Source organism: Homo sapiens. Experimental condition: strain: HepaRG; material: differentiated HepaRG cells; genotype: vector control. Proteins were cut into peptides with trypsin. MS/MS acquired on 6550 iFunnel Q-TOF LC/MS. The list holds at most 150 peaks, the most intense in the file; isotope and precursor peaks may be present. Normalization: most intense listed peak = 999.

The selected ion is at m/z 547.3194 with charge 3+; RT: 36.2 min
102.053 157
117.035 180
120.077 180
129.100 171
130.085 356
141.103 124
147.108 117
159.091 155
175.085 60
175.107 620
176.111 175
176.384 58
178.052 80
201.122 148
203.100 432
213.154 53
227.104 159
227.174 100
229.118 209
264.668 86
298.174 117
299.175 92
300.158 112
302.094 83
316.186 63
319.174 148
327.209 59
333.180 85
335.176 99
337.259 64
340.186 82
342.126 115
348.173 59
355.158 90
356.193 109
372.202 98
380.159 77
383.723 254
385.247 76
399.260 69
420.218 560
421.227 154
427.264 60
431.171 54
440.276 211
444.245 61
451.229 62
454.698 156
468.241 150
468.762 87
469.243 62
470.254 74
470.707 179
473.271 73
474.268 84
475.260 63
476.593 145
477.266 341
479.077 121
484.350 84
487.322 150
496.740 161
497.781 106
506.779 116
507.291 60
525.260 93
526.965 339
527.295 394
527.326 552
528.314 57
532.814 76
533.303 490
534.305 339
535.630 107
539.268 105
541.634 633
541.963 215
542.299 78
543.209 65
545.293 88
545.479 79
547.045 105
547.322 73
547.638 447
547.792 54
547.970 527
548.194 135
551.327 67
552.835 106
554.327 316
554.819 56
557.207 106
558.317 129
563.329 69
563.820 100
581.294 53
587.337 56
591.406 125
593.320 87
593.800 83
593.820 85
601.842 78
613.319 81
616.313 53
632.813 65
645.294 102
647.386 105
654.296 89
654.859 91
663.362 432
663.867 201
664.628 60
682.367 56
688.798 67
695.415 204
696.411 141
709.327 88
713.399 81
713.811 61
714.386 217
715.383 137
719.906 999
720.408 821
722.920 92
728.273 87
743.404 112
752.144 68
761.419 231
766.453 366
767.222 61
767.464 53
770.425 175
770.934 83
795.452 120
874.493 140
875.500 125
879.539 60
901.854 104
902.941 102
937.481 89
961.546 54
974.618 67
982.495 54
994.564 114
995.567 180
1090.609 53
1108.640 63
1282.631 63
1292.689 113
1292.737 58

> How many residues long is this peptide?
Residues: 16.

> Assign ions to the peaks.
319.174 y_3, 420.218 y_4, 533.303 y_5, 761.419 y_7, 874.493 y_8, 473.271 y_9++, 527.326 b_5, 695.415 b_7, 766.453 b_8, 879.539 b_9, 440.276 b_9++, 994.564 b_10, 497.781 b_10++, 554.327 b_11++, 743.404 y_7-H2O, 372.202 y_7-H2O++, 1090.609 b_11-NH3, 541.634 precursor-NH3+++, 547.322 precursor+++, 468.241 int. PAALD, 469.243 int. PAALD 13C, 534.305 y_5 13C, 767.464 b_8 13C, 875.500 y_8 13C

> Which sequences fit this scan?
{"RLTGVPAALDLITSGR": 0.99}

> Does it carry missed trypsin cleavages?
Total missed: 1 (after R1).

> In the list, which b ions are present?
b5, b7, b8, b9, b10 and b11.